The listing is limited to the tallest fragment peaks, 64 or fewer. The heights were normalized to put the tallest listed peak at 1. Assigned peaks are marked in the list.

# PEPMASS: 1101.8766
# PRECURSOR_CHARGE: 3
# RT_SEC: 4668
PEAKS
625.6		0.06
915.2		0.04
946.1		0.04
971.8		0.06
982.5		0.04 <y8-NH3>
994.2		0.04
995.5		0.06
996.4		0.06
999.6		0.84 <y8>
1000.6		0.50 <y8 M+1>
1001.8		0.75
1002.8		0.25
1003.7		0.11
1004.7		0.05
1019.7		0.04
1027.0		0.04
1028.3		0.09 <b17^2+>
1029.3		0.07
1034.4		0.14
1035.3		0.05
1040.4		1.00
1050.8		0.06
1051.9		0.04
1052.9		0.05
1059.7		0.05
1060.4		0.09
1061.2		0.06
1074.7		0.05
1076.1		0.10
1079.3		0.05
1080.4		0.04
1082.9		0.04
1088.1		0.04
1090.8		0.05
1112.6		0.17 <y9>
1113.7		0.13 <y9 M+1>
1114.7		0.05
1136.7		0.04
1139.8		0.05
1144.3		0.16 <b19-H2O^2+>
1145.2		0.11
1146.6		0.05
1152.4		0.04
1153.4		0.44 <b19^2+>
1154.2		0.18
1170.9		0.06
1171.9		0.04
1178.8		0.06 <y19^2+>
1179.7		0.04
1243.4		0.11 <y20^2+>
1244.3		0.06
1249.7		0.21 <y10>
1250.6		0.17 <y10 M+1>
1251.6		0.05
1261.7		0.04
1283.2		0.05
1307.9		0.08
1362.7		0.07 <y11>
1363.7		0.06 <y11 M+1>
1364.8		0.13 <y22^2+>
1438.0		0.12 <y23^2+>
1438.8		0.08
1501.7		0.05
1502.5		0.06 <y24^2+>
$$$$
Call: ADNKFN[Deamidated]KEQQNAFYEILHLPNLNEEQR, 0.20 / ADNKFNKEQ[Deamidated]QNAFYEILHLPNLNEEQR, 0.20 / ADNKFNKEQQN[Deamidated]AFYEILHLPNLNEEQR, 0.15 / ADNKFNKEQQ[Deamidated]NAFYEILHLPNLNEEQR, 0.10
The doubt is over which residue is modified.

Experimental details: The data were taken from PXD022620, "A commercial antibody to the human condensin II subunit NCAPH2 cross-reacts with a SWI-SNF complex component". Origin (species): Homo sapiens. Sample conditions: extract: on-bead tryptic digest of immunoprecipitate; method: Orbitrap Fusion Lumos, 50 cm C18 column. Protease: trypsin. Fragmented using CID. MS2 resolution: low (0.5 m/z tolerance).